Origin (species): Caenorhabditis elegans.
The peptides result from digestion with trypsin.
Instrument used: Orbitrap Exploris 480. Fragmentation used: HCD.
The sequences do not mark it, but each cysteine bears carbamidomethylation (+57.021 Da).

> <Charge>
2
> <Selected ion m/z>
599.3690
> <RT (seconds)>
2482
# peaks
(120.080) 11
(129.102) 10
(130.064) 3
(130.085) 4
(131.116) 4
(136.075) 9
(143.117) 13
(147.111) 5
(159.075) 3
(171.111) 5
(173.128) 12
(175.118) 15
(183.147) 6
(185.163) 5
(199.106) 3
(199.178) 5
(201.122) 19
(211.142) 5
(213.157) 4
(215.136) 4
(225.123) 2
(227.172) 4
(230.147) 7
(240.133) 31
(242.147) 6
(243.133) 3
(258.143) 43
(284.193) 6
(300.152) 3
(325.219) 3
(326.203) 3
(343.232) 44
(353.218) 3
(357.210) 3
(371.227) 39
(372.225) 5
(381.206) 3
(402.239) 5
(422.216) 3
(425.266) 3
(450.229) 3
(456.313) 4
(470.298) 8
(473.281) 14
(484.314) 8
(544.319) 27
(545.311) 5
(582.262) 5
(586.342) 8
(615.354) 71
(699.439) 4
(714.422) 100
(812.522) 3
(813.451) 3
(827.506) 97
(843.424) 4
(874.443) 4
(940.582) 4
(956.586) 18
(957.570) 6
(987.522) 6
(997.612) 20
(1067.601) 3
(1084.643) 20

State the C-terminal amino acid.
Arginine, symbol R.

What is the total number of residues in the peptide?
12 residues.

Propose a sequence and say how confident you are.
ISGIIVAAAQVR (near certain)

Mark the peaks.
- internal GI-CO, 143.117
- internal GI, 171.111
- a2, 173.128
- y1, 175.118
- internal IV-CO, 185.163
- internal II-CO, 199.178
- b2, 201.122
- internal IV, 213.157
- internal II, 227.172
- a3, 230.147
- b3-H2O, 240.133
- internal VAA, 242.147
- b3, 258.143
- a4, 343.232
- b4-H2O, 353.218
- b4, 371.227
- a5, 456.313
- y4, 473.281
- b5, 484.314
- y5, 544.319
- y6, 615.354
- y7, 714.422
- y8, 827.506
- y9, 940.582
- y10, 997.612
- y11, 1084.643

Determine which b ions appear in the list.
b2, b3, b4 and b5.